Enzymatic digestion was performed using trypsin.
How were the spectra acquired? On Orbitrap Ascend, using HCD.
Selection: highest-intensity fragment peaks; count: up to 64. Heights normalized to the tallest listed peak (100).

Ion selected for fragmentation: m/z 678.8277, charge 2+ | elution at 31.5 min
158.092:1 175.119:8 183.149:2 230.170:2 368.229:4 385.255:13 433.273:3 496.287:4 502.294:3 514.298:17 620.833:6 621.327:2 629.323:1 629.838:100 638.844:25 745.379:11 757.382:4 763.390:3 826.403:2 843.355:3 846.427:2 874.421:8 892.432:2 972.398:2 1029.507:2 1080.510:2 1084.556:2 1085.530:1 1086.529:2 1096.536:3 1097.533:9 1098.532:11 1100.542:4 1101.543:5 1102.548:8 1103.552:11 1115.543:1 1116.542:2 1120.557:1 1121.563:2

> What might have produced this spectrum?
1. (tmtpro)-QS(ph)QDEPLR - 99%

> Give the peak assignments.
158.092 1 y1-NH3
175.119 8 y1
183.149 2 ?
230.170 2 ?
368.229 4 y3-NH3
385.255 13 y3
433.273 3 b1
496.287 4 y4-H2O
502.294 3 b2-H3PO4
514.298 17 y4
620.833 6 ?
621.327 2 ?
629.323 1 y5
629.838 100 p-H3PO4++
638.844 25 ?
745.379 11 b4-H3PO4
757.382 4 y6
763.390 3 ?
826.403 2 y7-H3PO4
843.355 3 b4
846.427 2 ?
874.421 8 b5-H3PO4
892.432 2 ?
972.398 2 b5
1029.507 2 ?
1080.510 2 ?
1084.556 2 b7-H3PO4
1085.530 1 ?
1086.529 2 ?
1096.536 3 ?
1097.533 9 ?
1098.532 11 ?
1100.542 4 ?
1101.543 5 ?
1102.548 8 ?
1103.552 11 ?
1115.543 1 ?
1116.542 2 ?
1120.557 1 ?
1121.563 2 ?

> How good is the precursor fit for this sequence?
We calculate m/z 678.8276, so the error is +0.1 ppm.

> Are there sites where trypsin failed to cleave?
Count: 0.